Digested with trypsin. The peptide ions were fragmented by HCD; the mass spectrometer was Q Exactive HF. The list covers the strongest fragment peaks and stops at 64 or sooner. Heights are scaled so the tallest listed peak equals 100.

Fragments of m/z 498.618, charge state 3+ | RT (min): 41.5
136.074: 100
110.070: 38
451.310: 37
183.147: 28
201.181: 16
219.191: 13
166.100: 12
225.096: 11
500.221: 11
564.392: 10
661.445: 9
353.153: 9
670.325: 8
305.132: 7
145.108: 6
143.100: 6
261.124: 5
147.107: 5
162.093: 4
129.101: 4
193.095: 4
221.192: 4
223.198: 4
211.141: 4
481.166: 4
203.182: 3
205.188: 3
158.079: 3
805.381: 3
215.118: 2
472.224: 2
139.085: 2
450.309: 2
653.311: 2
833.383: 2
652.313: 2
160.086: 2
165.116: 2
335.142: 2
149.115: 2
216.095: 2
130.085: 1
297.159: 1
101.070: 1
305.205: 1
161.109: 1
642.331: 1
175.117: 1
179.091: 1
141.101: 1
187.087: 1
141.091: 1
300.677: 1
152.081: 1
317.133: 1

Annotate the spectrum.
y1 +K[+304.2054] = 451.310 | y2 +I = 564.392 | y3 +P = 661.445 | b2 +HS = 225.096 | b3 +Q = 353.153 | b4 +F = 500.221 | b6 +IG = 670.325 | b7 +Y = 833.383 | b3-H2O = 335.142 | b6-H2O = 652.313 | a4 = 472.224 | a6 = 642.331 | internal-PI-CO = 183.147 | internal-PI = 211.141 | internal-SQ = 216.095 | immonium Q = 101.070 | immonium H = 110.070 | immonium Y = 136.074

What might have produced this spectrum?
HSQFIGYPIK[+304.2054]
Confidence: confident, 99%

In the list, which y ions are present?
y1, y2 and y3.